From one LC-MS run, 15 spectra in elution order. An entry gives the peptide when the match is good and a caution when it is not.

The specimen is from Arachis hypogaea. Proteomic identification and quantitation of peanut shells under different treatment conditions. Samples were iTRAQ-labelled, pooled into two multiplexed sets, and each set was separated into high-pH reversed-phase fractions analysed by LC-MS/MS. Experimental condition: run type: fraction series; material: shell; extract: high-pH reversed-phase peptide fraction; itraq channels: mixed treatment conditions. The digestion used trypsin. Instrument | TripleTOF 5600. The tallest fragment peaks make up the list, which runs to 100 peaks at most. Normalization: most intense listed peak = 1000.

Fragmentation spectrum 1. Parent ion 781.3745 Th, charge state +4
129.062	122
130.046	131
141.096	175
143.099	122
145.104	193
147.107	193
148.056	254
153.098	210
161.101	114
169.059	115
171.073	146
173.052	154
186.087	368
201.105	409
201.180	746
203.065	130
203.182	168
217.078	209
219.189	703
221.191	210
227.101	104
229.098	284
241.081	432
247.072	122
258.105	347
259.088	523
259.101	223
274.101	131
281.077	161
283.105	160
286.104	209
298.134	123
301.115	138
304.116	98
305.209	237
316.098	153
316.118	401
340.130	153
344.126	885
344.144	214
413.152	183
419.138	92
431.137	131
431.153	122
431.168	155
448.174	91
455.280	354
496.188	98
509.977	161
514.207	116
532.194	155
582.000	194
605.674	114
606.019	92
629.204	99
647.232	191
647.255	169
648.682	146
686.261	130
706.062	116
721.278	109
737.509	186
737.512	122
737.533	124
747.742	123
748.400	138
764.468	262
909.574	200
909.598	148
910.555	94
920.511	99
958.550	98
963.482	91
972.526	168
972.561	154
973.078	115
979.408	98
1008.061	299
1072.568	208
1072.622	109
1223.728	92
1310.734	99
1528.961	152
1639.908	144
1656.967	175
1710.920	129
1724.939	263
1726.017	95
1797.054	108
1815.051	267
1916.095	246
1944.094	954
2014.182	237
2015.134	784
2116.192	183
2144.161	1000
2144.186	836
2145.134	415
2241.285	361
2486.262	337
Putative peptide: [iTRAQ8plex]-K[iTRAQ8plex]GDK[iTRAQ8plex]ADESAEAEPMDSTN[Deamidated]GQE
Conf.: likely
Competing matches: [iTRAQ8plex]-K[iTRAQ8plex]GDK[iTRAQ8plex]ADESAEAEPMDSTNGQ[Deamidated]E (long shot)
Organism: Arachis hypogaea | Measured neutral mass: 3121.469 Da
Peak labels, assuming the first:
ion	m/z
y4	448.174
b1	737.512
b3	909.574
b3^2	455.280
b6^2	764.468
b6^3	509.977
b7	1656.967
b8^3	582.000
b9	1815.051
b9^3	605.674
b10	1944.094
b10^2	972.526
b11	2015.134
b11^2	1008.061
b12	2144.161
b12^2	1072.568
b13^3	747.742
y2-H2O	258.105
y2-NH3	259.088
y3-NH3	316.118
y4-NH3	431.137
y5-NH3	532.194
b8-H2O	1726.017
b9-H2O	1797.054
a10	1916.095
TN[Deamidated]G internal	274.101
DST-H2O internal	286.104
N[Deamidated]GQ internal	301.115
DST internal	304.116
PMD internal	344.126
DSTN[Deamidated] internal	419.138
PMDSTN[Deamidated] internal	647.232

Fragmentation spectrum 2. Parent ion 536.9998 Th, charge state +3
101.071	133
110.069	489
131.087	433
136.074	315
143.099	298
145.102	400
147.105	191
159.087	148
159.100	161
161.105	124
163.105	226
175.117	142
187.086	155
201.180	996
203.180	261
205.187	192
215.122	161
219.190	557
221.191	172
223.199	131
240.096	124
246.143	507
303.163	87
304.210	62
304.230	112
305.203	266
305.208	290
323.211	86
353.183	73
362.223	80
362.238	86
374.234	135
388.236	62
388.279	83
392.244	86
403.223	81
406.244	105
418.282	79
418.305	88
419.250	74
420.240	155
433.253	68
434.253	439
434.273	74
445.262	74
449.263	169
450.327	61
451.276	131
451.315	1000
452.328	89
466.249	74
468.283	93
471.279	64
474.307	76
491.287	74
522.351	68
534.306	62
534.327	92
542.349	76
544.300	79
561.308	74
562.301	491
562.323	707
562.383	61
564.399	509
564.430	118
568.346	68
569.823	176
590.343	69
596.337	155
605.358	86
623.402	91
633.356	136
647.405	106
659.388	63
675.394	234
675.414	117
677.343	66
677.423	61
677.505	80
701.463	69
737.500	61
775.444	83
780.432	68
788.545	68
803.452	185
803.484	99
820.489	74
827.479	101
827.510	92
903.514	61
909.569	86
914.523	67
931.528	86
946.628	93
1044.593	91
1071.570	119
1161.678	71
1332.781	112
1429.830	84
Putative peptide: [iTRAQ8plex]-EQIQQIIK[iTRAQ8plex] as its M+1 isotope
Conf.: near certain
Modified residues: an iTRAQ 8-plex tag on the N-terminus and an iTRAQ 8-plex tag on K8 | Monoisotopic mass: 1606.9868 Da | Measured neutral mass: 1607.978 Da (M+1 peak) | Order not shown by the fragments: Q2-I3, Q5-I6
Peak labels:
ion	m/z
y1	451.315
y2	564.399
b1	434.253
b3	675.394
b4	803.452
b6	1044.593
b2-H2O	544.300
a3	647.405
imm(Q)	101.071
whole tag	305.208

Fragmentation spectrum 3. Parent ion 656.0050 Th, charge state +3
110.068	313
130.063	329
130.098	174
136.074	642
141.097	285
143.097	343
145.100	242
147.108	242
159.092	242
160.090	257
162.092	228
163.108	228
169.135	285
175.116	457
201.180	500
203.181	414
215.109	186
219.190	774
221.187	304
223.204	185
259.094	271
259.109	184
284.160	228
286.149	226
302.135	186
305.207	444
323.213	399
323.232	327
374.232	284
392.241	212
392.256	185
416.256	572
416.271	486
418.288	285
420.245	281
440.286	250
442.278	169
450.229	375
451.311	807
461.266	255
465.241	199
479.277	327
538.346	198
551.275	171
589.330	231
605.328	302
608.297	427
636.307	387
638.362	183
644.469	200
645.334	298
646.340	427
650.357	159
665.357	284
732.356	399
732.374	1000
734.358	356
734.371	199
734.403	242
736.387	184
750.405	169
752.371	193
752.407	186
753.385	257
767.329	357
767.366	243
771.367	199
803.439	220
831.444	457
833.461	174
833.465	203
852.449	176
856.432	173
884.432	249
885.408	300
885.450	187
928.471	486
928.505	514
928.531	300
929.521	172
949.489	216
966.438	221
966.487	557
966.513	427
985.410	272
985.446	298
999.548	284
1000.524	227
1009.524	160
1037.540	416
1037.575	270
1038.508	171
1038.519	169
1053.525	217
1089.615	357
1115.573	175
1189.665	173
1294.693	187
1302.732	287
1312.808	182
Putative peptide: [iTRAQ8plex]-SSWSVDAPVSGGDIGAR as its M+1 isotope
Conf.: near certain
Modified residues: an iTRAQ 8-plex tag on the N-terminus | Monoisotopic mass: 1963.9906 Da | Measured neutral mass: 1964.993 Da (M+1 peak) | Order not shown by the fragments: S4-D6, G11-D13, I14-A16
Peak labels:
ion	m/z
y1	175.116
y4	416.256
y7	645.334
y8	732.356
y9	831.444
y10	928.471
b1	392.241
b2	479.277
b3	665.357
b6	966.487
b7	1037.540
y3-NH3	286.149
b2-H2O	461.266
b4-H2O	734.371
b5-H2O	833.461
a7	1009.524
imm(W)	159.092
y7 isotope	646.340

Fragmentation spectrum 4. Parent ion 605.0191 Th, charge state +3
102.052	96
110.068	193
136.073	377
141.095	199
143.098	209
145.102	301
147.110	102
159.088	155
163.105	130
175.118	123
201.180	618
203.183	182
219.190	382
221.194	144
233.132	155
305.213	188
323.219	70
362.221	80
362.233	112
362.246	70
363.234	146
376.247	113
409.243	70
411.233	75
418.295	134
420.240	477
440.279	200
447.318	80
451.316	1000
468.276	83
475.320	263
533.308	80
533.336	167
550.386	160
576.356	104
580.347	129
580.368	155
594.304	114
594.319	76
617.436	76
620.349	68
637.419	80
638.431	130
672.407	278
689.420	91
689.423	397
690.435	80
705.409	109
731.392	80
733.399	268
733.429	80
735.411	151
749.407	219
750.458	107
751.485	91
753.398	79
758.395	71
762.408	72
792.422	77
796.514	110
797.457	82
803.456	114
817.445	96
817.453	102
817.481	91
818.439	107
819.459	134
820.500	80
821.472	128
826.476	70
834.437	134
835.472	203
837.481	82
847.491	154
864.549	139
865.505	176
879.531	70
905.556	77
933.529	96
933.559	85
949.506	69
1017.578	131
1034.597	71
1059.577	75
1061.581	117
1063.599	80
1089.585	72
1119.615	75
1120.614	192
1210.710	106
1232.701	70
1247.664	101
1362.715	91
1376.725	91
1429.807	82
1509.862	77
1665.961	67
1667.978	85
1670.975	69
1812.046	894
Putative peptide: [iTRAQ8plex]-RIDMIEGLEK[iTRAQ8plex] as its M+1 isotope
Conf.: likely
Measured neutral mass: 1812.035 Da (M+1 peak)
Peak labels:
ion	m/z
y1	451.316
y2	580.368
y4	750.458
b3	689.423
b5	933.559
b7	1119.615
b8	1232.701
y4-NH3	733.429
b3-NH3	672.407
a5	905.556
parent	1812.046
whole tag	305.213
b7 isotope	1120.614

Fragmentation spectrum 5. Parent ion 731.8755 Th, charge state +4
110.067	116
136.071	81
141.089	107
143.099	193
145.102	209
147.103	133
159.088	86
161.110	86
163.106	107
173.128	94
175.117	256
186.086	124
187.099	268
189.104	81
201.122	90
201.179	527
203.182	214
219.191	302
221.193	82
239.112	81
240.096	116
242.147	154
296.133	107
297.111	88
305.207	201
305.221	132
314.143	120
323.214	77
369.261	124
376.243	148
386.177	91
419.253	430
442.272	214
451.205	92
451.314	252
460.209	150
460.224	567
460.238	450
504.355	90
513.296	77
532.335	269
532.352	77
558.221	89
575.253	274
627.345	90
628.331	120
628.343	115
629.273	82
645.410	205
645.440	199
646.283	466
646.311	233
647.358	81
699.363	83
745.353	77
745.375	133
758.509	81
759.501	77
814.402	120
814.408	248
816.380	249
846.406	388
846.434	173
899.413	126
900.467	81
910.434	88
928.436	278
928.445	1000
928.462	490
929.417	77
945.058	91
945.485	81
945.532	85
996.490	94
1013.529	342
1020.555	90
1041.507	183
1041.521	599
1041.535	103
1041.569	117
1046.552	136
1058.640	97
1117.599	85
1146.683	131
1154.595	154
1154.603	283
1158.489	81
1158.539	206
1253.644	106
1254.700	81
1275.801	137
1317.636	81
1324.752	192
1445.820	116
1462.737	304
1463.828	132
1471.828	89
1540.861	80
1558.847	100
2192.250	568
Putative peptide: [iTRAQ8plex]-HADADNILVIQQGQATVTVAN[Deamidated]GNNR
Conf.: near certain
Modified residues: an iTRAQ 8-plex tag on the N-terminus and deamidation on N21 | Monoisotopic mass: 2923.5055 Da | Measured neutral mass: 2923.473 Da | Order not shown by the fragments: A2-D3, I10-T16, G22-N24
Peak labels:
ion	m/z
y1	175.117
y4	460.224
y5	575.253
y6	646.283
y7	745.353
y8	846.406
y9	945.485
b1	442.272
b3	628.331
b4	699.363
b5	814.402
b6	928.445
b7	1041.521
b8	1154.603
b9^2	627.345
y3-NH3	386.177
y5-NH3	558.221
y6-NH3	629.273
b6-H2O	910.434
a7	1013.529
QQG internal	314.143

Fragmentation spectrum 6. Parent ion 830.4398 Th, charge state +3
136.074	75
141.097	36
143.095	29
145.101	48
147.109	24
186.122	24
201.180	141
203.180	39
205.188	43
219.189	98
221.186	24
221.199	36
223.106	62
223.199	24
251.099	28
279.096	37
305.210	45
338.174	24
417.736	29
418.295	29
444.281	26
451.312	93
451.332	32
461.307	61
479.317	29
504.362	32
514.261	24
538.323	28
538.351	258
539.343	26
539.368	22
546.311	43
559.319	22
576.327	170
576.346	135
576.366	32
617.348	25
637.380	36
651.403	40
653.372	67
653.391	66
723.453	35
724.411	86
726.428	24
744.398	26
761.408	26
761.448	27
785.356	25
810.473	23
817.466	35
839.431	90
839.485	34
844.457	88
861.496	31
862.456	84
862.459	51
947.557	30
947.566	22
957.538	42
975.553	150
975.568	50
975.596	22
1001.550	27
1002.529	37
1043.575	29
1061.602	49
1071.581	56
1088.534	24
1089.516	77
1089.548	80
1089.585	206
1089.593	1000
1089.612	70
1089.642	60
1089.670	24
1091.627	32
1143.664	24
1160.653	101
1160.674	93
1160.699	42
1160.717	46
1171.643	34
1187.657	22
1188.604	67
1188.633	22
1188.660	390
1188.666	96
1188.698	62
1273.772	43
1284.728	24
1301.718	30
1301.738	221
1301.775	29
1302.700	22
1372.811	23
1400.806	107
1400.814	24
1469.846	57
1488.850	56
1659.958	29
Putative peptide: [iTRAQ8plex]-RN[Deamidated]GQTLNVLVSYDAN[Deamidated]SK[iTRAQ8plex]
Conf.: very likely
Modified residues: an iTRAQ 8-plex tag on the N-terminus, deamidation on N2, deamidation on N15 and an iTRAQ 8-plex tag on K17 | Monoisotopic mass: 2488.3383 Da | Measured neutral mass: 2488.298 Da | Order not shown by the fragments: G3-Q4, S11-Y12
Peak labels:
ion	m/z
y1	451.312
y2	538.351
y3	653.372
y4	724.411
y5	839.431
y7	1089.548
y8	1188.604
b1	461.307
b2	576.346
b4	761.408
b5	862.459
b6	975.553
b7	1089.593
b8	1188.666
b9	1301.738
b10	1400.814
b2-NH3	559.319
b4-NH3	744.398
b5-H2O	844.457
b6-H2O	957.538
b7-H2O	1071.581
b8-NH3	1171.643
b9-NH3	1284.728
b11-H2O	1469.846
a6	947.557
a7	1061.602
a10	1372.811
SY-CO internal	223.106
SY internal	251.099
YD internal	279.096
imm(Y)	136.074
whole tag	305.210

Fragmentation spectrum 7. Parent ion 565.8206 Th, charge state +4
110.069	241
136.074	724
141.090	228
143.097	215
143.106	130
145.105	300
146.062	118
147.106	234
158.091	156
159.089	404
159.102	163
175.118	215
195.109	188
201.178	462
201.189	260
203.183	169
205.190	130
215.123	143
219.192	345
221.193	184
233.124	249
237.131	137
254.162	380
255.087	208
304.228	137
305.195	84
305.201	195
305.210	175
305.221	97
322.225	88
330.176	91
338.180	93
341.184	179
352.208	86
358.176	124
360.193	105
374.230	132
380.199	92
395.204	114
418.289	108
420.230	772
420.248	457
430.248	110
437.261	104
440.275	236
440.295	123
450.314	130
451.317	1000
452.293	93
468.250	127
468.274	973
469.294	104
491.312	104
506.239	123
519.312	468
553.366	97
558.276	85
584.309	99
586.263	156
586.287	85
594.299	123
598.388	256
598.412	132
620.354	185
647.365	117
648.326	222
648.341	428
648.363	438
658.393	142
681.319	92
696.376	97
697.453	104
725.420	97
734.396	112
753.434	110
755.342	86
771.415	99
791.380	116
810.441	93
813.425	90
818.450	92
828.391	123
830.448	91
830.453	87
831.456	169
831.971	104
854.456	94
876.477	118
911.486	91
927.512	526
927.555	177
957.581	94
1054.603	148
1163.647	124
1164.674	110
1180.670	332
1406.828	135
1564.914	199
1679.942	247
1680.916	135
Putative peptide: [iTRAQ8plex]-YIN[Deamidated]GTIIPRPPPIQYGR
Conf.: very likely
Modified residues: an iTRAQ 8-plex tag on the N-terminus and deamidation on N3 | Monoisotopic mass: 2259.2682 Da | Measured neutral mass: 2259.253 Da | Order not shown by the fragments: G4-T5, P8-R9, P11-Q14, Y15-G16
Peak labels:
ion	m/z
y1	175.118
y3	395.204
y7	830.453
y8	927.512
y10	1180.670
y11^2	647.365
y12	1406.828
y14	1564.914
y15	1679.942
b1	468.274
b3	696.376
b5	854.456
y1-NH3	158.091
y4-NH3	506.239
y7-NH3	813.425
y10-NH3	1163.647
y15-H2O^2	831.456
b9-H2O^2	658.393
a1	440.275
a2	553.366
imm(Y)	136.074

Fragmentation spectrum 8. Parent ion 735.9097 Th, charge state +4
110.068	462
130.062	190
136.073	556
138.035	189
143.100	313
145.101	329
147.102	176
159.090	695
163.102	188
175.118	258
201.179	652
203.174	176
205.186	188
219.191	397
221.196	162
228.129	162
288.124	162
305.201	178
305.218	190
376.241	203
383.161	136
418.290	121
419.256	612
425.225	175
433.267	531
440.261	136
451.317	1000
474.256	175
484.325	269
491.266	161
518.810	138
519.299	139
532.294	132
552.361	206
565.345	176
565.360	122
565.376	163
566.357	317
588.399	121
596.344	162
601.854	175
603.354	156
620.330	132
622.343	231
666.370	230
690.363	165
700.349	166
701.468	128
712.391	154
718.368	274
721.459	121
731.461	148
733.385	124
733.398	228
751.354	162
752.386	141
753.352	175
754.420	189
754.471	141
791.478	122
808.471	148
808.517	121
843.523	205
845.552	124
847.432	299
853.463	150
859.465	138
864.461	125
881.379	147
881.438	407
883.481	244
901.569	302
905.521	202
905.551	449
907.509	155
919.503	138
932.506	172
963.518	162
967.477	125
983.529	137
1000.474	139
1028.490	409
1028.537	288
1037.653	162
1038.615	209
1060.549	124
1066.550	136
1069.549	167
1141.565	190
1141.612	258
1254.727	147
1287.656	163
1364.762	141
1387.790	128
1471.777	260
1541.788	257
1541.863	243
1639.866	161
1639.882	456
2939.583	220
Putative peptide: no reliable match
Measured neutral mass: 2939.610 Da

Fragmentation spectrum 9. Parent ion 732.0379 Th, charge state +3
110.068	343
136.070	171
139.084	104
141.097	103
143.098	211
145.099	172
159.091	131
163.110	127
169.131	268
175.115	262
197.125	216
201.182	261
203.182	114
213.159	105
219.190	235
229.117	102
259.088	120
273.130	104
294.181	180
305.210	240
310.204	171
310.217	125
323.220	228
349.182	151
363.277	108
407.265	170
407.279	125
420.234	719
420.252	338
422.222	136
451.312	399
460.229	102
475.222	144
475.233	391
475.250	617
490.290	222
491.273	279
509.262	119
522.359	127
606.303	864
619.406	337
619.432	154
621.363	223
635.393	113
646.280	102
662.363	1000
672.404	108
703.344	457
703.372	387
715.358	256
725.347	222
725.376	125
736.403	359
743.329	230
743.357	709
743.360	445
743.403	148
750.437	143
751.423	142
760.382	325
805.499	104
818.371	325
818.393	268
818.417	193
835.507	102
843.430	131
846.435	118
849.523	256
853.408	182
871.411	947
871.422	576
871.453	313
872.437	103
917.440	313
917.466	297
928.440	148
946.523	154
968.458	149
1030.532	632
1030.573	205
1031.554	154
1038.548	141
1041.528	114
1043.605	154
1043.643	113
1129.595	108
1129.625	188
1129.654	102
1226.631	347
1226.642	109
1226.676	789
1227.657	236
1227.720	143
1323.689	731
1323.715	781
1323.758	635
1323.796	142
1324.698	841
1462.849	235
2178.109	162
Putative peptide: [iTRAQ8plex]-N[Deamidated]AN[Deamidated]HQPPVLVDLDWNR
Conf.: near certain
Modified residues: an iTRAQ 8-plex tag on the N-terminus, deamidation on N1 and deamidation on N3 | Monoisotopic mass: 2193.1121 Da | Measured neutral mass: 2193.092 Da | Order not shown by the fragments: L12-D13, W14-N15
Peak labels:
ion	m/z
y1	175.115
y3	475.233
y5	703.344
y6	818.371
y7	917.440
y8	1030.532
y9	1129.595
y10	1226.642
y11	1323.715
y11^2	662.363
b1	420.234
b2	491.273
b3	606.303
b4	743.360
b5	871.422
b6	968.458
y14-H2O^2	843.430
b4-H2O	725.347
b5-H2O	853.408
a4	715.358
PPV internal	294.181
PPVL internal	407.265
HQPP internal	460.229
imm(H)	110.068
imm(W)	159.091
whole tag	305.210

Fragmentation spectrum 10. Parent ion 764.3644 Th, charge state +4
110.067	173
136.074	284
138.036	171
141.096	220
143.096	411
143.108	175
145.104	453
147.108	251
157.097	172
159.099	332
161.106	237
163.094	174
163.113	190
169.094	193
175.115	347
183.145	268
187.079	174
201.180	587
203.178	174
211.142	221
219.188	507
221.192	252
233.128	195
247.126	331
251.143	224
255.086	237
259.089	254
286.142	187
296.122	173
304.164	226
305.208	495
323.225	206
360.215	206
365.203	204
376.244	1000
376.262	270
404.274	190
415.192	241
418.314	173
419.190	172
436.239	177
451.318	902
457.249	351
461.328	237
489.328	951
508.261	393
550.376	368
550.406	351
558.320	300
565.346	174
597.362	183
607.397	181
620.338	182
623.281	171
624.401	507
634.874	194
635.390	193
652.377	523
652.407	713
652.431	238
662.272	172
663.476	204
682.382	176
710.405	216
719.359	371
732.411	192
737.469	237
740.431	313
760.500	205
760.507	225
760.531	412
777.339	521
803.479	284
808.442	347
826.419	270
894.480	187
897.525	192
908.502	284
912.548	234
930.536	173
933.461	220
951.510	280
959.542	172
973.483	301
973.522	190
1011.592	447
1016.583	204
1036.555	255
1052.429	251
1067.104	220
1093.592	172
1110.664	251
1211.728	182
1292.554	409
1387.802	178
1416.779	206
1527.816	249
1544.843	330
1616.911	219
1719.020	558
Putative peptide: [iTRAQ8plex]-RGPPDAIVTGFEAFPSTDDPGN[Deamidated]GFER
Conf.: likely
Measured neutral mass: 3053.428 Da
Peak labels:
ion	m/z
y2	304.164
y4	508.261
y5	623.281
y7	777.339
y12	1292.554
b7	1011.592
b8	1110.664
b9	1211.728
b10^2	634.874
b12	1544.843
b13^2	808.442
b9-H2O^2	597.362
b12-NH3	1527.816

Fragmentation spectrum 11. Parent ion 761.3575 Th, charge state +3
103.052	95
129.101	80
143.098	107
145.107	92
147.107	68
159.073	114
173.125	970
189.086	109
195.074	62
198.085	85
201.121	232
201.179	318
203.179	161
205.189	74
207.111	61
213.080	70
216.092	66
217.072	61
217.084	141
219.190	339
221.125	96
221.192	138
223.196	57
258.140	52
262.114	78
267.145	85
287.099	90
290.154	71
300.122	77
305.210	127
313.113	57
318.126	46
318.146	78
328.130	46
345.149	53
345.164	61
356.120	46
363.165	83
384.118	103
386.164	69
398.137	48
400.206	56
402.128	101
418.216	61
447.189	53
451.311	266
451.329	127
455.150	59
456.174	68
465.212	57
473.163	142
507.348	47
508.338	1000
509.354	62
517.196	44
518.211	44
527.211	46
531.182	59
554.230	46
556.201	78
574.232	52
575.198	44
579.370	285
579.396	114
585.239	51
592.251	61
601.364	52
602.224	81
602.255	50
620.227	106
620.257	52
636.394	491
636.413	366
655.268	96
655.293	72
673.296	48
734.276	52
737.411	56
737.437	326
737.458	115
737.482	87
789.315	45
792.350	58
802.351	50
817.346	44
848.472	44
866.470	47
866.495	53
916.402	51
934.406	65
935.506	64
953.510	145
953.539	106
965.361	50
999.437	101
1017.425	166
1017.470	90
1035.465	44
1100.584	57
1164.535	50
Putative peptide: TVGGGDDAFNTFFSETGAGK[iTRAQ8plex]
Conf.: near certain
Modified residues: an iTRAQ 8-plex tag on K20 | Monoisotopic mass: 2281.0806 Da | Measured neutral mass: 2281.051 Da | Order not shown by the fragments: T1-V2, G4-D7, A8-N10, T11-F12
Peak labels:
ion	m/z
y1	451.311
y2	508.338
y3	579.370
y4	636.394
y5	737.437
y6	866.495
y7	953.510
y8	1100.584
b2	201.121
b3	258.140
b7	602.224
b10	934.406
y6-H2O	848.472
y7-H2O	935.506
b8-H2O	655.268
b9-H2O	802.351
b11-H2O	1017.425
a2	173.125
SET internal	318.126
FNT-H2O internal	345.149
FNT internal	363.165
whole tag	305.210

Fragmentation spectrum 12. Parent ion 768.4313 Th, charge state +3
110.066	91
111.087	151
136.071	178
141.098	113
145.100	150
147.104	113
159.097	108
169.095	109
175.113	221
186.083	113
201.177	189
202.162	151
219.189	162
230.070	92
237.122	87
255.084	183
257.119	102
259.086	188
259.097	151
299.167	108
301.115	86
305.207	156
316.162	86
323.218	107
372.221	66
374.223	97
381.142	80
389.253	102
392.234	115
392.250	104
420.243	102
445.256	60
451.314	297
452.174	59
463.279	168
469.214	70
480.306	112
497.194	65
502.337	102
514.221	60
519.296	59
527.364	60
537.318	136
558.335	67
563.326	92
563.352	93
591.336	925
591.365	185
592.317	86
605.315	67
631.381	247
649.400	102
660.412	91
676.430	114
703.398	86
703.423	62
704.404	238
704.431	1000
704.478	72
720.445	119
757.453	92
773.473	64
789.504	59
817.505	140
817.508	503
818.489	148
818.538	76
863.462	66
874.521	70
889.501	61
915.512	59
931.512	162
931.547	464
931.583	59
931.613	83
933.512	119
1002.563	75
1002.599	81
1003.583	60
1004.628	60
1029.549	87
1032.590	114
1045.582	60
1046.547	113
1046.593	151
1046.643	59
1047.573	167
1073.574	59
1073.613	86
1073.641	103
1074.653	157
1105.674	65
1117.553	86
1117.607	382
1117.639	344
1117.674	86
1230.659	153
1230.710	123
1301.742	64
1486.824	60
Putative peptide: [iTRAQ8plex]-SAQLIGQAIAN[Deamidated]NPAFITLR
Conf.: very likely
Competing matches: [iTRAQ8plex]-SAQLIGQAIANN[Deamidated]PAFITLR (long shot)
Modified residues: an iTRAQ 8-plex tag on the N-terminus and deamidation on N11 | Monoisotopic mass: 2302.2952 Da | Measured neutral mass: 2302.272 Da | Order not shown by the fragments: T17-R19
Peak labels, assuming the first:
ion	m/z
y3	389.253
y4	502.337
y5	649.400
y6	720.445
y7	817.505
y8	931.547
y9	1046.547
y10	1117.607
y11	1230.710
y12	1301.742
b1	392.250
b2	463.279
b3	591.336
b4	704.431
b5	817.508
b6	874.521
b7	1002.599
b8	1073.613
b12	1486.824
y3-NH3	372.221
y5-H2O	631.381
y6-NH3	703.423
y9-NH3	1029.549
a3	563.352
a4	676.430
AN[Deamidated]N internal	301.115

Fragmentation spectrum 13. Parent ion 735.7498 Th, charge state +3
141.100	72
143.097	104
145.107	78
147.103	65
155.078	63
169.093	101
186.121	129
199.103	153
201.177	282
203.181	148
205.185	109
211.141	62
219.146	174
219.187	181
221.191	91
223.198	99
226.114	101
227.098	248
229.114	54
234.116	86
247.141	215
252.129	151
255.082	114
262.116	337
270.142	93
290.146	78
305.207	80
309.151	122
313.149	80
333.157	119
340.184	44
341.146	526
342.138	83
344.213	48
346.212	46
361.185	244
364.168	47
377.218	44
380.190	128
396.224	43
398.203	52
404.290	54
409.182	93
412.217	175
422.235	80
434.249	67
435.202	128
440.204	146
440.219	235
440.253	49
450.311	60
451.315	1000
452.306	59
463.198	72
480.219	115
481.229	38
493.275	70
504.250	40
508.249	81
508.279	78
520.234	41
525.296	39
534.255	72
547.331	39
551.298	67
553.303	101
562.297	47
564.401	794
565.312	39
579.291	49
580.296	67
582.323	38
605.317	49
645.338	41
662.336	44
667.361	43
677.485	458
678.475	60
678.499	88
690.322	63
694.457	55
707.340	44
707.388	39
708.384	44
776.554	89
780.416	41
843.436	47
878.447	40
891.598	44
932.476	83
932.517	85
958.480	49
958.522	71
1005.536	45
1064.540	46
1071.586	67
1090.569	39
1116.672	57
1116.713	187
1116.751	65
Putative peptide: VFNFAAGPATLPENVLLK[iTRAQ8plex]
Conf.: near certain
Modified residues: an iTRAQ 8-plex tag on K18 | Monoisotopic mass: 2204.2512 Da | Organism: Arachis hypogaea | Measured neutral mass: 2204.228 Da | Order not shown by the fragments: V1-F2, A6-G7, P8-N14
Peak labels:
ion	m/z
y1	451.315
y2	564.401
y3	677.485
y4	776.554
b2	247.141
b3	361.185
b4	508.249
b5	579.291
b7	707.340
b7-NH3	690.322
b10-H2O	958.480
a2	219.146
a5	551.298
PAT internal	270.142
FAA internal	290.146
NFA internal	333.157
LPE internal	340.184
PEN internal	341.146
FNF internal	409.182
FNFA internal	480.219

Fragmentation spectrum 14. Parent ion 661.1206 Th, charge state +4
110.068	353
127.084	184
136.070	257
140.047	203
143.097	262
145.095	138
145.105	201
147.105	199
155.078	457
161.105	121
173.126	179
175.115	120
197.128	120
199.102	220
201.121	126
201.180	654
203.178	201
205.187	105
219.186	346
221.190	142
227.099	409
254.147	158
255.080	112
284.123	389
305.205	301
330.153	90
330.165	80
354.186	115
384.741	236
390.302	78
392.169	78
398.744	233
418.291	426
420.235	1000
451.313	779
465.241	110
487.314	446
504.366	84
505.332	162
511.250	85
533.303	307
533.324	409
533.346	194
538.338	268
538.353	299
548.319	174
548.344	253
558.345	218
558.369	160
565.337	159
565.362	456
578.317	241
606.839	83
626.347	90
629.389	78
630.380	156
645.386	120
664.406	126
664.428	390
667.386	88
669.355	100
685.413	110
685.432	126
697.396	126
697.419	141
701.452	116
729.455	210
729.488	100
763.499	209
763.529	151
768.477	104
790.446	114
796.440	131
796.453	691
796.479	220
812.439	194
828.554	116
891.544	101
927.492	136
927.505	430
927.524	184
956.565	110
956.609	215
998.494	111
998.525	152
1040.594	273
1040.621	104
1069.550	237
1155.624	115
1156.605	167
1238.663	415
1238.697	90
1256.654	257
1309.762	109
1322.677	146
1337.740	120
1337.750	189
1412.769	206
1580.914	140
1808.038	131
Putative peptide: [iTRAQ8plex]-DIPVVQPFHLELNFFSK[iTRAQ8plex] as its M+3 isotope
Conf.: likely
Competing matches: [iTRAQ8plex]-DIPVVQPFHLELN[Deamidated]FFSK[iTRAQ8plex] as its M+2 isotope (long shot)
Measured neutral mass: 2640.453 Da (M+3 peak)
Peak labels, assuming the first:
ion	m/z
y1	451.313
y2	538.353
y3	685.413
b1	420.235
b2	533.324
b3	630.380
b4	729.455
b6	956.565
b9	1337.750
b11^2	790.446
a2	505.332
a4	701.452
a9	1309.762

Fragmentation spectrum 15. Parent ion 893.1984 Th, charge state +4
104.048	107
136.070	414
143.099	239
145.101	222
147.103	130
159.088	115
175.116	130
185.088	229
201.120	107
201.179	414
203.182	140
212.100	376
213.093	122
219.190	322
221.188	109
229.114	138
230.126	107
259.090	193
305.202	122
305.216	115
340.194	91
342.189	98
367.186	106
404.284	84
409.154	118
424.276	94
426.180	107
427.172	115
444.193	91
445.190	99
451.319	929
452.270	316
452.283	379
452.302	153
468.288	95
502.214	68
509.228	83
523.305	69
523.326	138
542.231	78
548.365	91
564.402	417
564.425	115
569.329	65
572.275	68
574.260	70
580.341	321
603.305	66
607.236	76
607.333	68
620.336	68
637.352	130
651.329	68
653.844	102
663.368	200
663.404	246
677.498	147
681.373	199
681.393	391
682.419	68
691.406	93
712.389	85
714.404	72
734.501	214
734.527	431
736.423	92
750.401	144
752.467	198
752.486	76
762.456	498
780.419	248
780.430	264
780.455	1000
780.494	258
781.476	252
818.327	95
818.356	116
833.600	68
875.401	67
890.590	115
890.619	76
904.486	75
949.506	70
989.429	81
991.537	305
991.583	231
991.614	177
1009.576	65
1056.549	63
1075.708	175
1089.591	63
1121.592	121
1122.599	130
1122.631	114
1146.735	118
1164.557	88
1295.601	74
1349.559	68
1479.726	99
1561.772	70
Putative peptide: [iTRAQ8plex]-FAGTVPNMTTTGDIESMAMYAGQGVGLIK[iTRAQ8plex] as its M+1 isotope
Conf.: very likely
Modified residues: an iTRAQ 8-plex tag on the N-terminus and an iTRAQ 8-plex tag on K29 | Monoisotopic mass: 3567.8237 Da | Measured neutral mass: 3568.764 Da (M+1 peak) | Order not shown by the fragments: P6-N7, T9-Y20, A21-Q23, G24-V25
Peak labels:
ion	m/z
y1	451.319
y2	564.402
y3	677.498
y4	734.501
y6	890.590
y9	1146.735
b1	452.283
b2	523.326
b3	580.341
b4	681.393
b5	780.455
b7	991.537
b8	1122.599
y11-NH3^2	712.389
b4-H2O	663.368
b5-H2O	762.456
a5	752.467
PNMT internal	444.193